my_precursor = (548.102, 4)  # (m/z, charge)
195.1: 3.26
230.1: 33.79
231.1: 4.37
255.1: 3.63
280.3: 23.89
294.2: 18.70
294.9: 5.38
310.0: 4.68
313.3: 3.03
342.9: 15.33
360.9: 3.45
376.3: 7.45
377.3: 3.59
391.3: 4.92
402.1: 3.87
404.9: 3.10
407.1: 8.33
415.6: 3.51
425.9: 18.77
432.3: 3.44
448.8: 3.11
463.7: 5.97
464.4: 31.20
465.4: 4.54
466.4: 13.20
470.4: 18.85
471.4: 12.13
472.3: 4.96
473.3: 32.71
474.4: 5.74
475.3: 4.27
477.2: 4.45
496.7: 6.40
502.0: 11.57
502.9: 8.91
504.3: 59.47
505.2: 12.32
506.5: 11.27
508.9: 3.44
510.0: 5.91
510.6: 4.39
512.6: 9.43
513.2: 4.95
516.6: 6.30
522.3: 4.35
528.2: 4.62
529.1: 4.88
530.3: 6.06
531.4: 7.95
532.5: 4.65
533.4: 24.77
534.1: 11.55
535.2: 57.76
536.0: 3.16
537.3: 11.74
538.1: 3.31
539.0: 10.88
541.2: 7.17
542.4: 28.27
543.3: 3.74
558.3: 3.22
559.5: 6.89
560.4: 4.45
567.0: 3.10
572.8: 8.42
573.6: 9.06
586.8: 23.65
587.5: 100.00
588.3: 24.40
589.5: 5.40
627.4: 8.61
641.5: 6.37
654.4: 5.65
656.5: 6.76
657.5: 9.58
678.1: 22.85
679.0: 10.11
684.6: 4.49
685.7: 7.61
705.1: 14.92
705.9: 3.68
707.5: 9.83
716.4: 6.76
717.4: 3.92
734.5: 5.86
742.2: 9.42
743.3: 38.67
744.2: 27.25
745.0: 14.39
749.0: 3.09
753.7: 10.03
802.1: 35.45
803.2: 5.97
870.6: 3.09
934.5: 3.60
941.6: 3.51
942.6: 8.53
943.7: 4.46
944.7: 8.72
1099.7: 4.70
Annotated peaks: y1 = 376.3; y2 = 473.3; y4(2+) = 466.4; y5(2+) = 502.0; y6 = 1099.7; y9(2+) = 705.1; y9(3+) = 470.4; y11(2+) = 802.1; y11(3+) = 535.2; b1 = 587.5; b1(2+) = 294.2; b2 = 684.6; b2(2+) = 342.9; a1 = 559.5; y10(2+) or a3 = 753.7; y2 isotope = 474.4; b1 isotope = 588.3
Ranking:
* [TMT6plex]-K[TMT6plex]PPPPDPATK[TMT6plex]PK[TMT6plex]	confident, 99%
Modified residues: a TMT 6/10/11-plex tag on the N-terminus, a TMT 6/10/11-plex tag on K1, a TMT 6/10/11-plex tag on K10 and a TMT 6/10/11-plex tag on K12 | Formula: C91[13C]16H177N19[15N]4O24 | Theoretical neutral mass: 2188.3755 Da | Intensity explained: 33% | Bond coverage: 8 of 11 | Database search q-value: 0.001 | Organism: Homo sapiens | Measured neutral mass: 2188.379 Da | Order taken from the database: P4-D6, T9-K10

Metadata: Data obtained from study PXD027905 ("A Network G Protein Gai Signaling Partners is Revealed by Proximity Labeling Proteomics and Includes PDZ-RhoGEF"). Source organism: Homo sapiens. The proteins had been digested by trypsin. Instrument: Orbitrap Fusion; fragmentation: CID. Expect fragment mass errors of up to 0.5 m/z.